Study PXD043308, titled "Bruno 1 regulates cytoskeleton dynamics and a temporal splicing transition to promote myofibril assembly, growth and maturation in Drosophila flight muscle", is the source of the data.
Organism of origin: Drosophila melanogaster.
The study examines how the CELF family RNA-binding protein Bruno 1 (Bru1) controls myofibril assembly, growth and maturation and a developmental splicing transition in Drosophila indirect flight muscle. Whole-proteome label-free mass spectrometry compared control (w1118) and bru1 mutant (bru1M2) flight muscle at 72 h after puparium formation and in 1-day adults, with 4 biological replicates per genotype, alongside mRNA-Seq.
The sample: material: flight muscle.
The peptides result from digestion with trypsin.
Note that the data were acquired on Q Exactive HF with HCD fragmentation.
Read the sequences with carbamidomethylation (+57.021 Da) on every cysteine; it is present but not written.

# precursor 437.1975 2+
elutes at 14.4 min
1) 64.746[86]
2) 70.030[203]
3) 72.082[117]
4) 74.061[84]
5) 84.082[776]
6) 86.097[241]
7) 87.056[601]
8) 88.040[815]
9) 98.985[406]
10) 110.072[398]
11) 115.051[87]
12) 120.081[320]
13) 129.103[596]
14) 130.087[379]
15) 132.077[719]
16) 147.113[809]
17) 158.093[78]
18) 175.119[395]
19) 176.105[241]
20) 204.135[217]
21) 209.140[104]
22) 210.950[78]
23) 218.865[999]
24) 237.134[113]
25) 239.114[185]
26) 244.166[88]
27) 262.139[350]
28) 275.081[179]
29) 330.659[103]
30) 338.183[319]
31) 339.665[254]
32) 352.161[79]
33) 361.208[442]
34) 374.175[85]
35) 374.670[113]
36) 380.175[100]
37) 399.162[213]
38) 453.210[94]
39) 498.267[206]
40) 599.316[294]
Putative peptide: NCTHVDK (0.99)
Chemical formula: C34H56N12O13S; Mass error: -0.7 ppm; Explained intensity: 55%; Bonds covered: 6 of 6; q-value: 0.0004; From protein: 2-methoxy-6-polyprenyl-1,4-benzoquinol methylase, mitochondrial (Coq5, Q9VYF8); Protein positions: 195-201; Organism: Drosophila melanogaster; Precursor neutral mass: 872.380 Da
Annotated peaks: y1 at 147.113, y2 at 262.139, y3 at 361.208, y4 at 498.267, y5 at 599.316, y6(2+) at 380.175, b2 at 275.081, y1-H2O at 129.103, y1-NH3 at 130.087, a1 at 87.056, internal THV at 338.183, internal HVD at 352.161, internal THVD at 453.210, imm(V) at 72.082, imm(T) at 74.061, imm(K-NH3) at 84.082, imm(D) at 88.040, imm(H) at 110.072